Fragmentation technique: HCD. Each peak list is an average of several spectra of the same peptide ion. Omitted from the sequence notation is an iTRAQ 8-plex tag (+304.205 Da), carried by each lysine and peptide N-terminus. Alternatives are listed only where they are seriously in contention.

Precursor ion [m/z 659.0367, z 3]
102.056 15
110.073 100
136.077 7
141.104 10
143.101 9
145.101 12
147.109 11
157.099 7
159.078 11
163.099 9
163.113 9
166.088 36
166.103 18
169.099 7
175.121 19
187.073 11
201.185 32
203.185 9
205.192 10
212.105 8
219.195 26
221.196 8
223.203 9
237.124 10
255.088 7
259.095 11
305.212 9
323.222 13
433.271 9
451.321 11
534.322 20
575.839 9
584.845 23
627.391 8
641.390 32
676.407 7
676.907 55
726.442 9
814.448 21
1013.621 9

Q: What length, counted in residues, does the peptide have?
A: Peptide length = 13 residues.

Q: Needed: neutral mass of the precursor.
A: Subtract 1.00728 from the m/z and multiply the result by 3: 1974.088 Da.

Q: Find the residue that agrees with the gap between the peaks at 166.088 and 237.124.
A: Spacing 71.036 -> alanine (A), residue mass 71.037.

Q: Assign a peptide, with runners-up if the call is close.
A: {"KTNDTLAVTGEAF": "99%"}

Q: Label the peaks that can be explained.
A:
* 676.907 = b7++
* 166.088 = y1
* 641.390 = b6++
* 584.845 = b5++
* 534.322 = b4++
* 102.056 = imm E
* 237.124 = y2
* 305.212 = intact tag
* 726.442 = b8++
* 575.839 = b5-H2O++

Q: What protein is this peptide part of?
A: L-cystine-binding protein TcyJ (tcyJ, P0AEM9), residues 207 to 219.